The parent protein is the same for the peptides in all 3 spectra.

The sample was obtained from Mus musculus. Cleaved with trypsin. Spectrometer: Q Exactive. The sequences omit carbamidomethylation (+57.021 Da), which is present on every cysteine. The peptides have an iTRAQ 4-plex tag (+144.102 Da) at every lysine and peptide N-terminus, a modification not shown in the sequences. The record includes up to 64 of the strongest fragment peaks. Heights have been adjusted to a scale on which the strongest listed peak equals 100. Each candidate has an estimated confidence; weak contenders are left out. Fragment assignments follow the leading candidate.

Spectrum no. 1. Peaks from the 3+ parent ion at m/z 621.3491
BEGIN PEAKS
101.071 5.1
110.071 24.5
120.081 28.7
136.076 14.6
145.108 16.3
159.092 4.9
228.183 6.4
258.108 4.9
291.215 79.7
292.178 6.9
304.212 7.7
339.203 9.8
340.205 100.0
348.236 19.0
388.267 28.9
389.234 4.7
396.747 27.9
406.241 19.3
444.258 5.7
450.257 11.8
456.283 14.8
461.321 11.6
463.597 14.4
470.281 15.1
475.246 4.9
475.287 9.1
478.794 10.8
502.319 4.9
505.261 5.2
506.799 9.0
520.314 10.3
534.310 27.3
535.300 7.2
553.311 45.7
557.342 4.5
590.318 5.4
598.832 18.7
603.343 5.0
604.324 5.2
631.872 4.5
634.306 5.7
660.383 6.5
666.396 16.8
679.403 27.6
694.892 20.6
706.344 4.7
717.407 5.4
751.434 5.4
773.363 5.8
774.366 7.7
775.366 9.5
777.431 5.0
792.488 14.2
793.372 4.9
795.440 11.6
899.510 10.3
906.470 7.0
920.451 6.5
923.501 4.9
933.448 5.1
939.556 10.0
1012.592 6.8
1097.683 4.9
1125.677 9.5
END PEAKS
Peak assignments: imm. Q (101.07); imm. F (120.08); intact tag (145.11); int(QE) (258.11); y1 (291.22); b1 (292.18); b3^2+ (340.21); b4^2+ (396.75); y2 (406.24); b5^2+ (470.28); b6^2+ (534.31); y3-H2O (535.30); y3 (553.31); b7-NH3^2+ (590.32); b7^2+ (598.83); y4 (666.40); b3 (679.40); y5-H2O (777.43); b4 (792.49); y5 (795.44); y6-NH3 (906.47); y6 (923.50); b5 (939.56)
Proposed peptides:
1) FKDIFQEIFDK: 99%

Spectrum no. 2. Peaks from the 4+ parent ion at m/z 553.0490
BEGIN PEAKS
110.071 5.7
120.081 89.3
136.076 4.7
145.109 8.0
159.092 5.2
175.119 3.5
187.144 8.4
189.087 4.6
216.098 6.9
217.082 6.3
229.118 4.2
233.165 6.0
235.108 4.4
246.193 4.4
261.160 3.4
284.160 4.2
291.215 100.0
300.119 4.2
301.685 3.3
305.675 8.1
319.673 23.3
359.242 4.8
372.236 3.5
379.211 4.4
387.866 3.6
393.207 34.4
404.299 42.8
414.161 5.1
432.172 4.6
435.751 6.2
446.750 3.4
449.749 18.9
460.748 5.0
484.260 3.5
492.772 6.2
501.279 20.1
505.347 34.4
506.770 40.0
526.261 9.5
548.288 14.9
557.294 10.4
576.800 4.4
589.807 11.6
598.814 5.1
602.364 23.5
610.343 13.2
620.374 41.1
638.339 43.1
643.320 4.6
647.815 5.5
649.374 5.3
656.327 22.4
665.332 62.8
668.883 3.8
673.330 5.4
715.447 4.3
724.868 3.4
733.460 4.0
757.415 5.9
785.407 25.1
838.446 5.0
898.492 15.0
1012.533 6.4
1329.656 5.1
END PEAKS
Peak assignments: imm. H (110.07); imm. F (120.08); intact tag (145.11); int(TD-CO) (189.09); int(NT) (216.10); int(TD) (217.08); int(LD) (229.12); int(FL-CO) (233.17); int(FL) (261.16); y1 (291.22); y4-H2O^2+ (301.69); b4^2+ (319.67); b2 (372.24); b5^2+ (393.21); y2 (404.30); int(NTTD) (432.17); b6^2+ (449.75); b3 (501.28); y3 (505.35); b7^2+ (506.77); b8-H2O^2+ (548.29); b8^2+ (557.29); b9-H2O^2+ (598.81); y4-H2O (602.36); a4 (610.34); y4 (620.37); b4 (638.34); b10-H2O^2+ (656.33); b10^2+ (665.33); y5-H2O (715.45); y5 (733.46); a5 (757.42); b5 (785.41); b6 (898.49); b7 (1012.53); b10 (1329.66)
Proposed peptides:
1) LNEHFLNTTDFLDTIK: 99%

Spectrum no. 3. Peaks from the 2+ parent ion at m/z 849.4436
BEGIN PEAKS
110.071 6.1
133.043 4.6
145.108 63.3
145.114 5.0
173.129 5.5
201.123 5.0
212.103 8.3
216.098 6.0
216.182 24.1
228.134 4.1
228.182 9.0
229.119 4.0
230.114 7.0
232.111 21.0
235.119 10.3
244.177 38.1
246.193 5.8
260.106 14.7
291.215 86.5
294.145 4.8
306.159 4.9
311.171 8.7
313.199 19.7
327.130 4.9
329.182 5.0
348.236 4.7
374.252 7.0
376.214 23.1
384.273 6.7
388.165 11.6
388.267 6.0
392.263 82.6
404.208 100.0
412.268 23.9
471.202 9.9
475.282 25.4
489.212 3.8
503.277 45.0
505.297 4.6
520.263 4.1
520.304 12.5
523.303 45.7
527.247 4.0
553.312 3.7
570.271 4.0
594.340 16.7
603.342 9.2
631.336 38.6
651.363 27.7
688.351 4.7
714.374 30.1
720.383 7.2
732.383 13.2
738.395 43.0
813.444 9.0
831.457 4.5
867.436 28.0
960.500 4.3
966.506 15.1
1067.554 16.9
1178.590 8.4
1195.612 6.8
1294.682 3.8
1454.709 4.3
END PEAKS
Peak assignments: imm. C(cam) (133.04); intact tag (145.11); int(TV-CO) (173.13); int(TV) (201.12); int(QT-H2O) (212.10); int(SGA) (216.10); a1 (216.18); int(VQ) (228.13); int(VE) (229.12); int(QT) (230.11); int(CV-CO) (232.11); b1 (244.18); int(CV) (260.11); y1 (291.22); int(VQT-H2O) (311.17); int(VQT) (329.18); y2-H2O (374.25); a2 (376.21); int(CVQ) (388.17); y2 (392.26); b2 (404.21); a3 (475.28); int(CVQT) (489.21); b3 (503.28); y3-H2O (505.30); y3 (523.30); y4 (594.34); a4 (603.34); b4 (631.34); y5 (651.36); b5-H2O (714.37); y6-H2O (720.38); b5 (732.38); y6 (738.40); b6-H2O (813.44); b6 (831.46); y7 (867.44); b7 (960.50); y8 (966.51); y9 (1067.55); y10-NH3 (1178.59); y10 (1195.61); y11 (1294.68); y12 (1454.71)
Proposed peptides:
1) VCVQTVESGAMTK: 99%

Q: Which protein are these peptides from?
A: Isocitrate dehydrogenase [NADP], mitochondrial (Idh2, P54071).

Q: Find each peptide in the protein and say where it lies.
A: FKDIFQEIFDK (262-272), VCVQTVESGAMTK (401-413), LNEHFLNTTDFLDTIK (427-442).

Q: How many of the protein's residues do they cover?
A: Together they cover 40 out of 452 residues (9%).